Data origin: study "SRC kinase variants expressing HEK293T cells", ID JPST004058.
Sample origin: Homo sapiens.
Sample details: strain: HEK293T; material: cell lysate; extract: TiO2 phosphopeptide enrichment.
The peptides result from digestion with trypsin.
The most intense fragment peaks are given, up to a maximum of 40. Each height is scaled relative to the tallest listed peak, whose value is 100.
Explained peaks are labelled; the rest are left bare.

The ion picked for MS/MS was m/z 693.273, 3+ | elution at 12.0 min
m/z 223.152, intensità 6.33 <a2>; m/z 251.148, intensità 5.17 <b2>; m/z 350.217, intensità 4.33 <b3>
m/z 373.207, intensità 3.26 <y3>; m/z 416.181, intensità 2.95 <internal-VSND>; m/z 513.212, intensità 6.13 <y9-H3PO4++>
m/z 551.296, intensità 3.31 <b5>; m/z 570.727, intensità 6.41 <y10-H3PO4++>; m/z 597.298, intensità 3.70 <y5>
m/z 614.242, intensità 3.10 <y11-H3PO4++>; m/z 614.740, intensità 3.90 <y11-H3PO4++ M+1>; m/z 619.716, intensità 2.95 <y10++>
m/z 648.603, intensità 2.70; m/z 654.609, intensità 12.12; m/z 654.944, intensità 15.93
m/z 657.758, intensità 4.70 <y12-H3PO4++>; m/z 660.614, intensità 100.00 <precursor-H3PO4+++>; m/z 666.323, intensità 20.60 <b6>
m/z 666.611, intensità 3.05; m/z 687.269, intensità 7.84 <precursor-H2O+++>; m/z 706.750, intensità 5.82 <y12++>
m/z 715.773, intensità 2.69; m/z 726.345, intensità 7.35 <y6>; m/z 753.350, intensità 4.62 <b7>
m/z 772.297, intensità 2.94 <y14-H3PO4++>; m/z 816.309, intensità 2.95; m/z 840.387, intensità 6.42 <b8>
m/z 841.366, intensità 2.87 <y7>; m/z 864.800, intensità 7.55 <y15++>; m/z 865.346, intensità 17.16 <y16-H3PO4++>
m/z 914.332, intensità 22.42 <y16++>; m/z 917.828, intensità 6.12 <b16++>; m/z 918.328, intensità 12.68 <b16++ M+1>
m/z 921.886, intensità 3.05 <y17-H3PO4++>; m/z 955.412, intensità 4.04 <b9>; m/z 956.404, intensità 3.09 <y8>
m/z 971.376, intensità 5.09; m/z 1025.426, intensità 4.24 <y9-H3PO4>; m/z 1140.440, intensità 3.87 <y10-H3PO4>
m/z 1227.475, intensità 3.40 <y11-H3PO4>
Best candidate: HIVSNDSSDS(ph)DDESHEPK
Confidence: 99%
Modifications: phosphorylation on S10 | Chemical formula: C79H121N24O40P | Matched intensity: 87% | Backbone bonds with an ion: 13 of 17 | Species: Homo sapiens | Observed mass: 2076.797 Da